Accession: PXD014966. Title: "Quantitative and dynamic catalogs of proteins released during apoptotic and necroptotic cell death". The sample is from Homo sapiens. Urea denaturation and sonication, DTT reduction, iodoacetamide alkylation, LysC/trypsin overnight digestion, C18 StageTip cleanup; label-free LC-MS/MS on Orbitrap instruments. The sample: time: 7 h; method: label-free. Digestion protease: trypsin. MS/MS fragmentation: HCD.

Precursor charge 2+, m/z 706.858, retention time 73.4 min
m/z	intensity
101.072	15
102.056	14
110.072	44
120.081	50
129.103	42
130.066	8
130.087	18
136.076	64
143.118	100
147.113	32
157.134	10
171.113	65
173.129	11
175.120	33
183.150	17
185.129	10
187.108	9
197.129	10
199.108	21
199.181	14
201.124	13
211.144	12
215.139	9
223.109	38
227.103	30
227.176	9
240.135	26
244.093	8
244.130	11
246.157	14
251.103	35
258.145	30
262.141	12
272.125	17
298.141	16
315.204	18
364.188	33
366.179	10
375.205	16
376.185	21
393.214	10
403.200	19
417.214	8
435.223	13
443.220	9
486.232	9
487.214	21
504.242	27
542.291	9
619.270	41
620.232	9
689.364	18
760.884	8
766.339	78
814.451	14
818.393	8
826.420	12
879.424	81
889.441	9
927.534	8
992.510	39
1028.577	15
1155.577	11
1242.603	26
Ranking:
1. AVSYLLFDQNDK | firm, 99%
Calculated mass: 1411.6983 Da | Intensity explained: 67% | Bond coverage: 10 of 11 | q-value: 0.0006 | Source protein: Cartilage-associated protein (CRTAP, O75718) | Taxon: Homo sapiens | Measured neutral mass: 1411.701 Da
Peak identities:
- 147.113: y1
- 262.141: y2
- 376.185: y3
- 504.242: y4
- 619.270: y5
- 766.339: y6
- 879.424: y7
- 992.510: y8
- 1155.577: y9
- 1242.603: y10
- 171.113: b2
- 258.145: b3
- 129.103: y1-H2O
- 130.087: y1-NH3
- 244.130: y2-H2O
- 486.232: y4-H2O
- 487.214: y4-NH3
- 240.135: b3-H2O
- 403.200: b4-H2O
- 143.118: a2
- 187.108: VS internal
- 199.181: LL-CO internal
- 223.109: SY-CO internal
- 227.176: LL internal
- 244.093: DQ internal
- 251.103: SY internal
- 364.188: SYL internal
- 101.072: imm. Q
- 120.081: imm. F
- 136.076: imm. Y